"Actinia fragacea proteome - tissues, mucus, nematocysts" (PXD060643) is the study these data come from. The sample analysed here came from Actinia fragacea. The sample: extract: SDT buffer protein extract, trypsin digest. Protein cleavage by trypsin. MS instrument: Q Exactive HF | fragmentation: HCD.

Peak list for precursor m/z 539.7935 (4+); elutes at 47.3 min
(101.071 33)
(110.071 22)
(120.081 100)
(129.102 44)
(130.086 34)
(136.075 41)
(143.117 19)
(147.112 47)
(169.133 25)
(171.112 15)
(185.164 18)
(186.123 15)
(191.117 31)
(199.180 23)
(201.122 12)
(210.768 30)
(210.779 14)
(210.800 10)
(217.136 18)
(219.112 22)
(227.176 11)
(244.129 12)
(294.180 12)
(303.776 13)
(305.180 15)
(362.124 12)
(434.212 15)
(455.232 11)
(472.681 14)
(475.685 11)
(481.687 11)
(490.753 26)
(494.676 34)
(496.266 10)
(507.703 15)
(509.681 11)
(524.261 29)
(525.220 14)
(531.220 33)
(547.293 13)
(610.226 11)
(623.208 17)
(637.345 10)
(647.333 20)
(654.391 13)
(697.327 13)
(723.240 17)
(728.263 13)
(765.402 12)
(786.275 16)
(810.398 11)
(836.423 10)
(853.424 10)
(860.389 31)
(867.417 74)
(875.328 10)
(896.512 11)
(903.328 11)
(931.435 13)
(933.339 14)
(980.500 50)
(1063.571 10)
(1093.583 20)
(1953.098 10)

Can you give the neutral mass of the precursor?
(m/z − 1.00728) × 4 = 2155.145 Da.

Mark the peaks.
y(1) 147.112; y(5) 647.333; y(6) 810.398; y(7) 867.417; y(7) 2+ 434.212; y(8) 980.500; y(8) 2+ 490.753; y(9) 1093.583; y(9) 2+ 547.293; b(5) 524.261; b(6) 637.345; b(7) 765.402; b(10) 1063.571; y(1)-H2O 129.102; y(1)-NH3 130.086; a(2) 217.136; a(5) 496.266; imm Q 101.071; imm H 110.071; imm Y 136.075

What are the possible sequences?
IMAHAIQQAVLLGYNEEKK
Posterior probability: 0.99

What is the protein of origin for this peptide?
Uncharacterized protein LOC116290938 (LOC116290938, A0A6P8HMQ5, Actinia tenebrosa), residues 71 to 89.

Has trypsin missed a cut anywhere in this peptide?
1 missed: after K18.